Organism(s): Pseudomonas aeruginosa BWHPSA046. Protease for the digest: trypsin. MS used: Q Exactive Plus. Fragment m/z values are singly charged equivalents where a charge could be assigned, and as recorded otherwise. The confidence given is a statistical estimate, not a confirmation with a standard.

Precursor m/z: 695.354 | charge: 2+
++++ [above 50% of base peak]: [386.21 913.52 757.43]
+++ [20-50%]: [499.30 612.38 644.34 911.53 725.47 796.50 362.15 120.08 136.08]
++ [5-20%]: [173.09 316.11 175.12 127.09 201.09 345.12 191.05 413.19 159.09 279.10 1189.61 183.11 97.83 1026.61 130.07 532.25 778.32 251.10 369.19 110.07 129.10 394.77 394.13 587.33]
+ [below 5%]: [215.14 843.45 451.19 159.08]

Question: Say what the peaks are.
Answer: imm(Y) 136.08, a2 173.09, y1 175.12, b2 201.09, internal DY-CO 251.10, internal DY 279.10, b3 316.11, y4-NH3 369.19, y4 386.21, internal DYD 394.13, y5 499.30, y6 612.38, y7 725.47, b7 778.32, y8 796.50, y9 911.53, y11 1189.61

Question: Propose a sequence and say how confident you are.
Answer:
#1 AEDYDALLIPGGR | 0.99